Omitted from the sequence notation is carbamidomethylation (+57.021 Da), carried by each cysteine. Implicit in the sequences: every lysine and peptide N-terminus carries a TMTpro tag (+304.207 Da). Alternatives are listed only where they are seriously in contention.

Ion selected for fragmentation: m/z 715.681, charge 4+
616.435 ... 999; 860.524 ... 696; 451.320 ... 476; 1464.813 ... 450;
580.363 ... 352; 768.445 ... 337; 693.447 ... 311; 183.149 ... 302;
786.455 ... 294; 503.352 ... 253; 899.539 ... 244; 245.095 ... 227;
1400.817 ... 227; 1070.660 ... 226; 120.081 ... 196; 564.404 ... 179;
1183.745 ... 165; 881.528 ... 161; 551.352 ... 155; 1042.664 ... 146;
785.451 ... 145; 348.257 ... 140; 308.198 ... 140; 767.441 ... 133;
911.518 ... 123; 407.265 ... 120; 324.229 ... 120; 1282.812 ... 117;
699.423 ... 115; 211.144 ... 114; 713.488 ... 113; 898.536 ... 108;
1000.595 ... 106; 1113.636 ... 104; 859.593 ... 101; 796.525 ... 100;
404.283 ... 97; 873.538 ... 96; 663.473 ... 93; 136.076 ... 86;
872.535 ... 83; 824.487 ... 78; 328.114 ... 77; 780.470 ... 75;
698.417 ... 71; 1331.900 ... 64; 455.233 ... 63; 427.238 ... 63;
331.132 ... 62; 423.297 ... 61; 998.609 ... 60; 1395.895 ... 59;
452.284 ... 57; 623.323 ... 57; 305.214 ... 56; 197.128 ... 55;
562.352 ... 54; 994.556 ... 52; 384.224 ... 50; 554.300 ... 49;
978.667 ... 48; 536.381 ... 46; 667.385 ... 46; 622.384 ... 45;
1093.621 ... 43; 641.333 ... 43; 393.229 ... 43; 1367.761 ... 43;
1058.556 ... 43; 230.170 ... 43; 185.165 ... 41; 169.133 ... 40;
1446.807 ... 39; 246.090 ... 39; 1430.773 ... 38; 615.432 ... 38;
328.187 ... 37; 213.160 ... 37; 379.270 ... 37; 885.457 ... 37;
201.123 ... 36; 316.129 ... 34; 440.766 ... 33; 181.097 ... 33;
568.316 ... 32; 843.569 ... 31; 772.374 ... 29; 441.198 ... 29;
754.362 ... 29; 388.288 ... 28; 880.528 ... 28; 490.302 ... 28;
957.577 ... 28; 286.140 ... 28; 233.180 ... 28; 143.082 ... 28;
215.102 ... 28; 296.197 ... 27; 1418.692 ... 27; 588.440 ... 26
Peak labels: 451.320: y1, 580.363: y2, 693.447: y3, 824.487: y4, 911.518: y5, 1058.556: y6, 1367.761: y9, 1464.813: y10, 1000.595: y15(2+), 404.283: b1, 503.352: b2, 616.435: b3, 713.488: b4, 860.524: b5, 957.577: b6, 1070.660: b7, 1183.745: b8, 1282.812: b9, 1395.895: b10, 562.352: y2-18, 994.556: y6-64, 1093.621: y7-64, 1400.817: y10-64, 1446.807: y10-18, 1113.636: y17-18(2+), 796.525: b5-64, 1331.900: b10-64, 588.440: a3, 1042.664: a7, 183.149: int. LP-28, 185.165: int. VL-28, 211.144: int. LP, 213.160: int. VL, 245.095: int. PM[Oxidation], 308.198: int. LPP, 324.229: int. PIL, 407.265: int. VLPP, 423.297: int. PILV, 455.233: int. LPM[Oxidation]P, 536.381: int. PILVL, 554.300: int. PPIVM[Oxidation], 568.316: int. PM[Oxidation]PIL, 641.333: int. PPIVM[Oxidation]S, 667.385: int. PM[Oxidation]PILV, 305.214: tag ion
Rank 1: VVLPM[Oxidation]PILVLPPIVM[Oxidation]SMLEK
Chance of being right: 0.99
Modifications: oxidation on M5 and oxidation on M15
Molecular formula: C121[13C]14H233N23[15N]4O32S3
Calculated mass: 2858.6948 Da
Matched intensity: 63%
Bond coverage: 17 of 19
Source protein: Sideroflexin-5 (Sfxn5, Q8CFD0)
Protein positions: 259-278
Organism: Rattus norvegicus
Measured neutral mass: 2858.695 Da

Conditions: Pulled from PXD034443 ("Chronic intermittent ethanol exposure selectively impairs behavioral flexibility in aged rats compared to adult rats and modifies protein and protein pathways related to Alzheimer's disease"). Organism: Rattus norvegicus. The proteins underwent trypsin digestion. Instrument = Q Exactive HF.